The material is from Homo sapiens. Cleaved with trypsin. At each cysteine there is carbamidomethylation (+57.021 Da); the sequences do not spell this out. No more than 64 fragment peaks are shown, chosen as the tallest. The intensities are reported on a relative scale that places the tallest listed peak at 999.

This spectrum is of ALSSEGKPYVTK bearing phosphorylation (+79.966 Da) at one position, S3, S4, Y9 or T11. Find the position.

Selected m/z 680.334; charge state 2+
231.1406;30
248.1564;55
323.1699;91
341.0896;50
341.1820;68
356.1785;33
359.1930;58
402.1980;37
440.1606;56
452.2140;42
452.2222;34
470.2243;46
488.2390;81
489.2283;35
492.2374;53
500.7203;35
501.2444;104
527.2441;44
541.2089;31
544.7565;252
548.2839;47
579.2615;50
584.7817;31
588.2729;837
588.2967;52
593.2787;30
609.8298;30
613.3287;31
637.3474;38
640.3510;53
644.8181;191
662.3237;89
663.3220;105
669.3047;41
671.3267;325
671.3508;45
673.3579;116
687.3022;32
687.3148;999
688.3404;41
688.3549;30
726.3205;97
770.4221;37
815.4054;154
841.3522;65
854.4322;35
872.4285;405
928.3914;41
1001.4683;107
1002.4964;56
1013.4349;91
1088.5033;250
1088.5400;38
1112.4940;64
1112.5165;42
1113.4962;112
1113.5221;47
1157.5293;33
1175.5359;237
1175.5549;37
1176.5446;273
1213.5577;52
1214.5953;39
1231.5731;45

The signal assigned to y2 at 248.1564, b9 at 1013.4349 and b10 at 1112.4940 is compatible with Y9 and not with T11. Judged by y5 at 687.3148, y6 at 815.4054 and y7 at 872.4285, the fit is to Y9 and not to S4. The site that agrees with y9²⁺ at 544.7565, y5 at 687.3148 and y7 at 872.4285 is Y9 and not S3. The modified residue is Y9: ALSSEGKPY[+79.9663]VTK.

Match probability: 99%
Ions assigned: y2 +TK = 248.1564; y5 +PY[+79.9663]V = 687.3148; y6 +K = 815.4054; y7 +G = 872.4285; y8 +E = 1001.4683; y8²⁺ = 501.2444; y9 +S = 1088.5033; y9²⁺ = 544.7565; y10 +S = 1175.5359; y10²⁺ = 588.2729; y11²⁺ +L = 644.8181; b4 = 359.1930; b5 +E = 488.2390; b7 +GK = 673.3579; b9 +PY[+79.9663] = 1013.4349; b10 +V = 1112.4940; b11 +T = 1213.5577; y5-H2O = 669.3047; y7-H2O = 854.4322; y8-H2O²⁺ = 492.2374; y10-H2O = 1157.5293; y10-H2O²⁺ = 579.2615; b4-H2O = 341.1820; b5-H2O = 470.2243; b6-H2O = 527.2441; precursor-H2O²⁺ = 671.3267; int PY[+79.9663] = 341.0896; int SEGK = 402.1980; int PY[+79.9663]V = 440.1606; int PY[+79.9663]VT = 541.2089; y10 M+1 = 1176.5446